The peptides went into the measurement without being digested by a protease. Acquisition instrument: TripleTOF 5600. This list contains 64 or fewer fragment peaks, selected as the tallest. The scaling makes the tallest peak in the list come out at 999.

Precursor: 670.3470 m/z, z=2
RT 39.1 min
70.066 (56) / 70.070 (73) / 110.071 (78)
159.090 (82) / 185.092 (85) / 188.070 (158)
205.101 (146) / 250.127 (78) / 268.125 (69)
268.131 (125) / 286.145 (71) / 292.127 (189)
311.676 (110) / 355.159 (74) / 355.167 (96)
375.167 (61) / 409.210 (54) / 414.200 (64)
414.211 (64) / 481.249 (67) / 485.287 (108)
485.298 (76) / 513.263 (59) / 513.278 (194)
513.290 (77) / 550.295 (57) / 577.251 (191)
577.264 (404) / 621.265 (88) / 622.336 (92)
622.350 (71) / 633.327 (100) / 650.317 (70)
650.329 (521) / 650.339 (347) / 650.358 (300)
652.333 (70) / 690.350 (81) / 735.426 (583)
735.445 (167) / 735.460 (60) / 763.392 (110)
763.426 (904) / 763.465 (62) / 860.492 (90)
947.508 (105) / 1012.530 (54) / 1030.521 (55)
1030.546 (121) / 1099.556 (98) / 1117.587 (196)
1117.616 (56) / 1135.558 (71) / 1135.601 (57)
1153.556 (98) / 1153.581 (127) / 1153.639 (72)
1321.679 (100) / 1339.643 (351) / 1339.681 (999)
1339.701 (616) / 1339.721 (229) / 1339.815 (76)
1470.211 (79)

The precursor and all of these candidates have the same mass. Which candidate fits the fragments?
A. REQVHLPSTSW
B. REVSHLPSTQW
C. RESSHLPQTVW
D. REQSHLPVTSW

It's A: REQVHLPSTSW.

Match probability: 0.99
Peak identities:
imm P: 70.066
imm H: 110.071
imm W: 159.090
y1: 205.101
y2: 292.127
y3-H2O: 375.167
b3: 414.211
a4: 485.287
b4: 513.278
y5: 577.264
b5: 650.339
y6: 690.350
a6: 735.426
b6: 763.426
b8: 947.508
b9-H2O: 1030.546
b10-H2O: 1117.587
b10: 1135.601
parent: 1339.681